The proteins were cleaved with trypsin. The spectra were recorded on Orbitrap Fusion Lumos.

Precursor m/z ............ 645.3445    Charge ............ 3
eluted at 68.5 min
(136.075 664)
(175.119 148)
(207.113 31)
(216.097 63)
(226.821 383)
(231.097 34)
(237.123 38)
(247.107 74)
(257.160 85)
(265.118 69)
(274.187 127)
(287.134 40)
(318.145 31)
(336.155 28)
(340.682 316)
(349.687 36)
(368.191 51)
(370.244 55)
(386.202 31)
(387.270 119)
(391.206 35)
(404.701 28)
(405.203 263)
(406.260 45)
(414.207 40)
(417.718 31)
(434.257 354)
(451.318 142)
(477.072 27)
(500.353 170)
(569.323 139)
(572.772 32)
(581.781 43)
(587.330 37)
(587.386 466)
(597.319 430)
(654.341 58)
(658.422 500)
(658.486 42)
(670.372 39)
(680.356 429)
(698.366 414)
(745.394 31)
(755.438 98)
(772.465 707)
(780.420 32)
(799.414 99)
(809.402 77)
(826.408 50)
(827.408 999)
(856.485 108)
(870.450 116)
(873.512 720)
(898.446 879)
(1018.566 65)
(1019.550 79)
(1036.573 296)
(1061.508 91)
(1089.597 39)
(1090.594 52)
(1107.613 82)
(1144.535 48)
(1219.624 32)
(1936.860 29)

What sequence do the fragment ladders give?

The precursor at m/z 645.3445 with charge 3+ has a neutral mass of 1933.012 Da.

The y-ion series, read from the C-terminus, with a start of 19.018 (water plus a proton):
y1 175.119: +156.101 = R
y2 274.187: +99.068 = V
y3 387.270: +113.083 = L/I
y4 500.353: +113.083 = L/I
y5 587.386: +87.033 = S
y6 658.422: +71.036 = A
y7 772.465: +114.043 = N
y8 873.512: +101.047 = T
y9 1036.573: +163.061 = Y
y10 1107.613: +71.040 = A
Delta (MH+ - last y): 826.41 = a gap, not read here

b series (read from the N-terminus; start 1.007, a proton):
b1 434.257: +433.250 = E with the terminal +304.21
b2 597.319: +163.062 = Y
b3 698.366: +101.047 = T
b4 827.408: +129.042 = E
b5 898.446: +71.038 = A
b6 1061.508: +163.062 = Y

The assignment is [TMTpro]-EYTEAYTNASLIVR, and calculation gives its mass as 1933.012 Da. Telling L from I takes more than these masses.

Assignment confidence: confident, 99%
Peaks accounted for:
827.41 b4+
898.45 b5+
873.51 y8+
772.47 y7+
136.08 imm Y
658.42 y6+
587.39 y5+
597.32 b2+
680.36 b3-H2O+
698.37 b3+
434.26 b1+
1036.57 y9+
500.35 y4+
175.12 y1+
569.32 a2+
274.19 y2+
387.27 y3+
870.45 a5+
856.49 y8-NH3+
799.41 a4+
755.44 y7-NH3+
1061.51 b6+
257.16 y2-NH3+
1107.61 y10+
1019.55 y9-NH3+
809.40 b4-H2O+
247.11 int. YT-H2O
265.12 int. YT
1018.57 y9-H2O+
216.10 int. TN
370.24 y3-NH3+
1090.59 y10-NH3+
1144.54 b7-H2O+
406.26 a1+
287.13 int. TNA
670.37 a3+
1089.60 y10-H2O+
237.12 int. YT-CO
231.10 int. TE
1219.62 y11-NH3+
318.15 int. AYT-H2O
386.20 int. NASL
336.16 int. AYT